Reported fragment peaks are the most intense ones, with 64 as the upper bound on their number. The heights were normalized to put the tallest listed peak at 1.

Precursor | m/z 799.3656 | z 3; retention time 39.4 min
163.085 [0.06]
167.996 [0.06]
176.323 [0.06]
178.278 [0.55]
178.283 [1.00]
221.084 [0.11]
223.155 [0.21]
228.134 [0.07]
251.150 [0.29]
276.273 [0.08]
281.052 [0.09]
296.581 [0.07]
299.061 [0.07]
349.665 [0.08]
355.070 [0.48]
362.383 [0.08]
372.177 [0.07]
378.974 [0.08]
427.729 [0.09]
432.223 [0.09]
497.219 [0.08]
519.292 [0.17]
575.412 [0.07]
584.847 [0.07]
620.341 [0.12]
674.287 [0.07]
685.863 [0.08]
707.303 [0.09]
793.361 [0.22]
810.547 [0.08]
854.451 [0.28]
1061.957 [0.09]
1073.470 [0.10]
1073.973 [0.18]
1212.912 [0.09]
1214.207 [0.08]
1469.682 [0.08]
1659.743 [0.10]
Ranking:
  HIMDIQDTDENTEPHTPFQK - very likely, 90%
Mass error: -0.0 ppm; Bond coverage: 6 of 19; From protein: Protein translocase subunit SecDF (secDF, O32047); Location: 427-446; Species: Bacillus subtilis
Peak assignments:
* 519.292 = y4
* 620.341 = y5
* 854.451 = y7
* 427.729 = y7²⁺
* 1073.470 = y18²⁺
* 251.150 = b2
* 497.219 = b4
* 707.303 = b12²⁺
* 223.155 = a2
* 793.361 = parent-H2O³⁺
* 1073.973 = y18²⁺ 13C

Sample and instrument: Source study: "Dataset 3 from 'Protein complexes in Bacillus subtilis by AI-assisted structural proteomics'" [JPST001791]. The sample derives from Bacillus subtilis subsp. subtilis str. 168. The sample: strain: 168; material: cells, soluble proteome; treatment: in-cell crosslinking with DSSO; extract: crosslinked peptides enriched by cation exchange and size exclusion chromatography. The protein sample was treated with trypsin for digestion. Acquisition instrument: Orbitrap Fusion Lumos.